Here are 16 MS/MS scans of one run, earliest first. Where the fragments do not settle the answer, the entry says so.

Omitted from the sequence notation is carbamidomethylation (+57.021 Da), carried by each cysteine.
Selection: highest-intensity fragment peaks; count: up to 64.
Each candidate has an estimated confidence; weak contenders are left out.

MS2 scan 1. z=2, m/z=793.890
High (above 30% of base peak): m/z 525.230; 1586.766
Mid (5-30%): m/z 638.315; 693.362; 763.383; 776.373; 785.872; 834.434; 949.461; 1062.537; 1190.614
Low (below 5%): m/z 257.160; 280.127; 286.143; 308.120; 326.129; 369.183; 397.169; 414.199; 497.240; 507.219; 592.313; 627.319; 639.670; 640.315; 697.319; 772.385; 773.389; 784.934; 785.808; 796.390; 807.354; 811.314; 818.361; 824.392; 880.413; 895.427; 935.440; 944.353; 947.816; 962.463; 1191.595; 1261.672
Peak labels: 638.315 [y6+] | 834.434 [b8+] | 949.461 [b9+] | 257.160 [y3-H2O+] | 1586.766 [prec+]
Top candidate: DVFSASVKDEFSAGK
Confidence in the match: uncertain

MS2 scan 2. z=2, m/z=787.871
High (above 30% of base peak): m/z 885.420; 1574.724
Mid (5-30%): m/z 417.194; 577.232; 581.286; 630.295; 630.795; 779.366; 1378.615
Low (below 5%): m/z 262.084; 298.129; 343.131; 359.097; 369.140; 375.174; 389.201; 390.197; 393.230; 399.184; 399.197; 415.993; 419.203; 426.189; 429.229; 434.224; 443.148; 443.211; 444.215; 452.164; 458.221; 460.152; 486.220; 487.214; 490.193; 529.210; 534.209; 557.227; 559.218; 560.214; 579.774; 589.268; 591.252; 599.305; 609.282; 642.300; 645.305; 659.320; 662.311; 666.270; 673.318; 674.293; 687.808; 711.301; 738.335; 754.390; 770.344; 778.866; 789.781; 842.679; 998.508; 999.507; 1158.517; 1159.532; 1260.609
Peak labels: 393.230 [y3+] | 659.320 [y5+] | 885.420 [y7+] | 443.211 [y7++] | 998.508 [y8+] | 1158.517 [y9+] | 579.774 [y9++] | 630.295 [y10++] | 687.808 [y11++] | 738.335 [y12++] | 417.194 [b4+] | 577.232 [b5+] | 642.300 [y5-NH3+] | 770.344 [y6-H2O+] | 399.184 [b4-H2O+] | 559.218 [b5-H2O+] | 389.201 [a4+] | 778.866 [prec-H2O++] | 779.366 [prec-NH3++] | 1574.724 [prec+] | 490.193 [DTCI internal] | 630.795 [y10++ M+1]
Top candidate: VTDTCIPEHEAFR
Confidence in the match: secure

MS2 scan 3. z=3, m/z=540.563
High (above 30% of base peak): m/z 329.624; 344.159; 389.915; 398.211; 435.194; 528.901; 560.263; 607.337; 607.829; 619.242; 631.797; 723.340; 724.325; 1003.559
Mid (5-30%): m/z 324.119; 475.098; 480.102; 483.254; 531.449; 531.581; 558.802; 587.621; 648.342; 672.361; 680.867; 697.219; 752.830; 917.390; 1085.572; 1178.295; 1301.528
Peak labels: 560.263 [y4+] | 723.340 [y5+] | 724.325 [y12++] | 752.830 [y13++]
Top candidate: DGGEGHCLAYYSYK
Confidence in the match: probable

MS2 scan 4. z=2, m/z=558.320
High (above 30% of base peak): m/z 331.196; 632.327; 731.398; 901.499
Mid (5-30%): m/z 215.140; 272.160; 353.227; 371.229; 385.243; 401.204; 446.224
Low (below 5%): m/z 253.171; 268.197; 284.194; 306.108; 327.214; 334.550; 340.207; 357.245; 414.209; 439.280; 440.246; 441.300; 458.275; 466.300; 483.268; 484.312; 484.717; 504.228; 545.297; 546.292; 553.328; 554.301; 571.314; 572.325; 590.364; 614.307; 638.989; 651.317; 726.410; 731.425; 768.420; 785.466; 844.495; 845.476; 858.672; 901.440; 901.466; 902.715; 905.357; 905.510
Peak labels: 331.196 [y3+] | 446.224 [y4+] | 545.297 [y5+] | 632.327 [y6+] | 731.398 [y7+] | 901.499 [y9+] | 215.140 [b2+] | 272.160 [b3+] | 385.243 [b4+] | 484.312 [b5+] | 614.307 [y6-H2O+] | 466.300 [b5-H2O+] | 553.328 [b6-H2O+] | 401.204 [VSVD internal]
Top candidate: TIGLVSVDPSK
Confidence in the match: secure

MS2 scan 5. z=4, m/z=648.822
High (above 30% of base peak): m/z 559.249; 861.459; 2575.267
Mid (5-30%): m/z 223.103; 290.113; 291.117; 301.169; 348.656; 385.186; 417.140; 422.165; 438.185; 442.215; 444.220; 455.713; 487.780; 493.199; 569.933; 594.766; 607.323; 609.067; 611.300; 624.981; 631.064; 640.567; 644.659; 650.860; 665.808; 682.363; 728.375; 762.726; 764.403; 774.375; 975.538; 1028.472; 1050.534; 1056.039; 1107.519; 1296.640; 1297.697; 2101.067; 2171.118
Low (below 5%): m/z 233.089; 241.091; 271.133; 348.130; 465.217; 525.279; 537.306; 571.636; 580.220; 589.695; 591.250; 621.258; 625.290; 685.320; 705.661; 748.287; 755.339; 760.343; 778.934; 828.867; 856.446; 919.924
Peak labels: 764.403 [y6+] | 861.459 [y7+] | 487.780 [y8++] | 537.306 [y9++] | 624.981 [y15+++] | 1050.534 [y18++] | 2171.118 [y19+] | 422.165 [b4+] | 493.199 [b5+] | 760.343 [b14++] | 290.113 [b3-H2O+] | 1296.640 [prec++]
Top candidate: GSYNAGLGYYKEESVLPGQKFER
Confidence in the match: probable

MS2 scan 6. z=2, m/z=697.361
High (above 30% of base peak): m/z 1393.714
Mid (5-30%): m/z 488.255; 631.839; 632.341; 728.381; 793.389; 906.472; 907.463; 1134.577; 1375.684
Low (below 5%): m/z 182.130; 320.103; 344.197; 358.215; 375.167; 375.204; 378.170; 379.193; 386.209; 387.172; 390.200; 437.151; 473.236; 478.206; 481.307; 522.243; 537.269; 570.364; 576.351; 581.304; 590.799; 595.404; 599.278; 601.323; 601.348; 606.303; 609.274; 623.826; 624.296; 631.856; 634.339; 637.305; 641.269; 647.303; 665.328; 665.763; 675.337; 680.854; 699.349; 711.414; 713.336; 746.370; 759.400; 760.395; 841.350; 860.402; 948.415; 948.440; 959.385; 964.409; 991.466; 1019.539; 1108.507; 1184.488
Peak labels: 390.200 [y3+] | 537.269 [y4+] | 665.328 [y5+] | 793.389 [y6+] | 906.472 [y7+] | 1019.539 [y8+] | 1134.577 [y9+] | 631.839 [y10++] | 375.167 [b3+] | 488.255 [b4+] | 601.348 [b5+] | 624.296 [b10++] | 647.303 [y5-H2O+] | 1393.714 [prec+] | 632.341 [y10++ M+1]
Top candidate: MKDLLQQFENK
Confidence in the match: secure

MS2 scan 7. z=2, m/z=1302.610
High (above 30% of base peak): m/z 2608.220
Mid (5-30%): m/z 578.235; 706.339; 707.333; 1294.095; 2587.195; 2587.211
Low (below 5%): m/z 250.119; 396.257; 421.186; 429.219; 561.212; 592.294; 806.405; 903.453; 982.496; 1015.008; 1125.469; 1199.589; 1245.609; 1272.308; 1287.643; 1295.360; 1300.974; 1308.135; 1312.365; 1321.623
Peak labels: 592.294 [y5+] | 982.496 [y8+] | 1245.609 [y20++] | 578.235 [b4+] | 706.339 [b5+] | 1321.623 [b11+] | 561.212 [b4-NH3+] | 250.119 [a2+] | 1294.095 [prec-NH3++]
Top candidate: NYYHKPVASFNWDYNINETTK
Confidence in the match: probable

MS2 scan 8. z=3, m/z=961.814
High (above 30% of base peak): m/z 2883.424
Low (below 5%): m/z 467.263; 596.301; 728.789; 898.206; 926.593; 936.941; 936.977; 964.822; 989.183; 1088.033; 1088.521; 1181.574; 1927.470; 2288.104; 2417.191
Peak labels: 936.977 [y17++] | 1088.033 [y20++] | 2288.104 [y21+] | 2417.191 [y22+] | 467.263 [b5+] | 596.301 [b6+] | 2883.424 [prec+]
Top candidate: APNLAELTSNGVHEGTNRYEIGNADLK
Confidence in the match: uncertain

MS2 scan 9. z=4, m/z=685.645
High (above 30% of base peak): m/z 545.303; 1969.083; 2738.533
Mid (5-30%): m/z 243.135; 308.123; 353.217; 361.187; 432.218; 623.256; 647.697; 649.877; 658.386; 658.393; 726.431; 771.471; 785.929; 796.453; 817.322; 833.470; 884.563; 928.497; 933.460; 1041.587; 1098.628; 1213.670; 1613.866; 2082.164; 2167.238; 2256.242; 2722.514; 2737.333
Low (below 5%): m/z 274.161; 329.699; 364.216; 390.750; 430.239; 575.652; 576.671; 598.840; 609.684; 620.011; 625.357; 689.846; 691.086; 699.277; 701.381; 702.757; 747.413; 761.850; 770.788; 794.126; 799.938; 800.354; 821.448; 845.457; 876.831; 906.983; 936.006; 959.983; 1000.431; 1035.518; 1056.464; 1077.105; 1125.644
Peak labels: 361.187 [y3+] | 432.218 [y4+] | 545.303 [y5+] | 658.386 [y6+] | 329.699 [y6++] | 771.471 [y7+] | 884.563 [y8+] | 649.877 [y12++] | 2256.242 [y20+] | 243.135 [b2+] | 928.497 [b16++] | 1969.083 [b17+] | 2082.164 [b18+] | 1041.587 [b18++] | 598.840 [b10-H2O++]
Top candidate: IEIKPQVDKYNINGKDIIILAEGR
Confidence in the match: probable

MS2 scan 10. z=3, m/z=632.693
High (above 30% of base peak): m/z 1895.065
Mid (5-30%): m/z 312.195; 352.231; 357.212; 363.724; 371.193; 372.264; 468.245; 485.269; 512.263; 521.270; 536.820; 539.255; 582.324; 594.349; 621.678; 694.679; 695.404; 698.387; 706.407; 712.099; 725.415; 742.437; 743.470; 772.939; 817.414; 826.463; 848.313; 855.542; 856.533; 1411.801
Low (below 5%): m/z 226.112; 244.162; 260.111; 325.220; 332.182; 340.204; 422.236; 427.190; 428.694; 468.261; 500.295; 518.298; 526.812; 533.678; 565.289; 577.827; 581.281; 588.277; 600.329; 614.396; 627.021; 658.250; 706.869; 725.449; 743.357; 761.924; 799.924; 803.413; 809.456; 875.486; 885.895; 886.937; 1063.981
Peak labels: 244.162 [y2+] | 372.264 [y3+] | 614.396 [y5+] | 742.437 [y6+] | 855.542 [y7+] | 1411.801 [y12+] | 706.407 [y12++] | 594.349 [y15+++] | 357.212 [b3+] | 485.269 [b4+] | 582.324 [b5+] | 695.404 [b6+] | 826.463 [b7+] | 521.270 [b9++] | 875.486 [b15++] | 725.415 [y6-NH3+] | 526.812 [y9-H2O++] | 761.924 [y13-NH3++] | 468.245 [b4-NH3+] | 565.289 [b5-NH3+] | 512.263 [b9-H2O++] | 627.021 [prec-NH3+++] | 371.193 [LQE internal]
Top candidate: DKLQPLMQSLQELKPK
Confidence in the match: secure

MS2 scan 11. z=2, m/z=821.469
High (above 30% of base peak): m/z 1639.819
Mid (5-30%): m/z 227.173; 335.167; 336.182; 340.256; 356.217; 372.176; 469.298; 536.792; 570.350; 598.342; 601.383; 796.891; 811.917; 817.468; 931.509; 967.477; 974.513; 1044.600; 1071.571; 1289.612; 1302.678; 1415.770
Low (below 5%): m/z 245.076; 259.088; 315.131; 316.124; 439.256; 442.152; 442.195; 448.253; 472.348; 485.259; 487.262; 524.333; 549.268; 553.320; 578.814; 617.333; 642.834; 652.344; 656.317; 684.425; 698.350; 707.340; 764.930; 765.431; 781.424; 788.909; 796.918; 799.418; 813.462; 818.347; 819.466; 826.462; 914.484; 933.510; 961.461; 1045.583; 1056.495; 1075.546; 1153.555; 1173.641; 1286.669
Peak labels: 472.348 [y4+] | 601.383 [y5+] | 817.468 [y7+] | 931.509 [y8+] | 1044.600 [y9+] | 1173.641 [y10+] | 1302.678 [y11+] | 1415.770 [y12+] | 764.930 [y13++] | 227.173 [b2+] | 340.256 [b3+] | 469.298 [b4+] | 598.342 [b5+] | 914.484 [y8-NH3+] | 578.814 [y10-NH3++] | 642.834 [y11-H2O++] | 1153.555 [b10-NH3+] | 570.350 [a5+] | 356.217 [LIE internal] | 372.176 [IEE internal] | 485.259 [LIEE internal] | 765.431 [y13++ M+1]
Top candidate: LLIEELNTDEIIVK
Confidence in the match: secure

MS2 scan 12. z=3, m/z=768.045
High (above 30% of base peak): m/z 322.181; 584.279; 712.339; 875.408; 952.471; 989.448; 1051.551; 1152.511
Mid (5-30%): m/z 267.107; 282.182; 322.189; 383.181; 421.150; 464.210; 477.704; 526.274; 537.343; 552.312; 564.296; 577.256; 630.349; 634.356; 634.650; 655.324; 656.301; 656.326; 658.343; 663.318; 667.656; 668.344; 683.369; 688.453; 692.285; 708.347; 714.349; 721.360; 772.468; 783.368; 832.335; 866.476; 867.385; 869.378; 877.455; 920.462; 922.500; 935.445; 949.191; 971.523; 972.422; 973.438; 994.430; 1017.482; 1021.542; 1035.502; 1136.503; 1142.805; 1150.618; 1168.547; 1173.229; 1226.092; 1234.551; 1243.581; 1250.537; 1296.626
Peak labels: 322.189 [y2+] | 584.279 [y4+] | 655.324 [y5+] | 712.339 [y6+] | 875.408 [y7+] | 989.448 [y8+] | 1152.511 [y9+] | 952.471 [b9+] | 1051.551 [b10+] | 1150.618 [b11+] | 972.422 [y8-NH3+] | 1234.551 [y10-NH3+] | 935.445 [b9-NH3+] | 1296.626 [b12-NH3+] | 552.312 [PINNL internal]
Top candidate: VADPINNLDVVYNYGAFDFR
Confidence in the match: probable

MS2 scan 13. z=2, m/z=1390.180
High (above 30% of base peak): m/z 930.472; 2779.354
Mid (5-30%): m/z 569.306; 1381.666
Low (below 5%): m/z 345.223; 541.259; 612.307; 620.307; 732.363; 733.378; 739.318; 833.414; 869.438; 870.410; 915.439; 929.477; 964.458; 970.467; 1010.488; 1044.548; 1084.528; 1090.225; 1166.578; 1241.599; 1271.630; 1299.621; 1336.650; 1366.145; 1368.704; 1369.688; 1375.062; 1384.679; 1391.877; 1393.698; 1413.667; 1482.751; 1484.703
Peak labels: 569.306 [y5+] | 732.363 [y6+] | 833.414 [y7+] | 930.472 [y8+] | 1271.630 [y11+] | 1368.704 [y12+] | 1482.751 [y13+] | 1084.528 [y18++] | 612.307 [b5+] | 1381.666 [prec-NH3++] | 2779.354 [prec+]
Top candidate: AYLTYAWWLENPNNIPTYPEAPR
Confidence in the match: probable

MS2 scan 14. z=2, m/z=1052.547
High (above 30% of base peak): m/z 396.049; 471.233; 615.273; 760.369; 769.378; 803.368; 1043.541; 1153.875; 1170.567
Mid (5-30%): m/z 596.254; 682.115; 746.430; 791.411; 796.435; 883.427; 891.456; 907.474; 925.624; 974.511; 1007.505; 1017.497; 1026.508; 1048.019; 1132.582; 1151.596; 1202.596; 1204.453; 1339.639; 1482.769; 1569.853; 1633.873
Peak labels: 746.430 [y6+] | 974.511 [y8+] | 1633.873 [y15+] | 471.233 [b4+] | 803.368 [b8+] | 1017.497 [b10+] | 1043.541 [prec-H2O++]
Top candidate: NWGLGTSSTLINNIAQWTK
Confidence in the match: probable

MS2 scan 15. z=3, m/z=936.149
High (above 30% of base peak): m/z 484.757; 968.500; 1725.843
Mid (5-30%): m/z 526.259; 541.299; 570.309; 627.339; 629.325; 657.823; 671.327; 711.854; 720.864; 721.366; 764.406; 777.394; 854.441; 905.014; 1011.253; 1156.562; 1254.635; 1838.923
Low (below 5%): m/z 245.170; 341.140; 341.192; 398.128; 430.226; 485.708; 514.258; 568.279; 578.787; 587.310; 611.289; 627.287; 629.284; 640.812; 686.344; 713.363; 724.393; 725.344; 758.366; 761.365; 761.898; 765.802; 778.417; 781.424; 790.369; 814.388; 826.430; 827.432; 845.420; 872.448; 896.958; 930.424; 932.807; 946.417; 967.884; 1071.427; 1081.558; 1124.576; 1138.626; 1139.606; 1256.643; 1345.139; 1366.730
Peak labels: 629.325 [y6+] | 758.366 [y7+] | 968.500 [y9+] | 484.757 [y9++] | 541.299 [y10++] | 1138.626 [y11+] | 1366.730 [y13+] | 826.430 [y15++] | 430.226 [b5+] | 1725.843 [b17+] | 1838.923 [b18+] | 854.441 [y8-NH3+] | 724.393 [y14-H2O++] | 526.259 [b6-H2O+]
Top candidate: GTASLNGTQDPLWVLDGLPLEGNDVPK
Confidence in the match: probable

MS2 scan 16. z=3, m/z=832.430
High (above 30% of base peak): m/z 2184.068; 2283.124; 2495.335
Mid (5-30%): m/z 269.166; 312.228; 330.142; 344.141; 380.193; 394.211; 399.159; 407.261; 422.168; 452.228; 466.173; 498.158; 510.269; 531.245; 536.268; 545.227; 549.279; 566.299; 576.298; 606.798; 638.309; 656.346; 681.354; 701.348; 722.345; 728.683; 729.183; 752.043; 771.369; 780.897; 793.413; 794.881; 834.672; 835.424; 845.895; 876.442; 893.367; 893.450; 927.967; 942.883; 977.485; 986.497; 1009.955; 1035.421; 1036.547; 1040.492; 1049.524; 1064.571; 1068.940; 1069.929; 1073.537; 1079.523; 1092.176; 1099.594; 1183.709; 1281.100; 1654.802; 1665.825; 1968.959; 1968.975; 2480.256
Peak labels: 407.261 [y3+] | 893.450 [y7+] | 606.798 [y10++] | 656.346 [y11++] | 1654.802 [y14+] | 927.967 [y16++] | 1968.975 [y17+] | 2184.068 [y19+] | 2283.124 [y20+] | 312.228 [b3+] | 876.442 [y7-NH3+] | 1040.492 [y18-NH3++] | 330.142 [SQN internal]
Top candidate: IVVSQNSLDDIVGYVHSFDLFK
Confidence in the match: probable

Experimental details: The sample derives from Flavobacterium johnsoniae. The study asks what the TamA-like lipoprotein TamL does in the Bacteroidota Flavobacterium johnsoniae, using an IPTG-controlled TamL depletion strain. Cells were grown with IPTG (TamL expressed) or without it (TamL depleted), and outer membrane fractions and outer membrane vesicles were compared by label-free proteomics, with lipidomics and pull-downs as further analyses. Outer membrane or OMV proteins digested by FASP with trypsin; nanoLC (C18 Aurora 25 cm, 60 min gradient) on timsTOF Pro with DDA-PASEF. The peptides come from proteins digested with trypsin. Run on timsTOF Pro.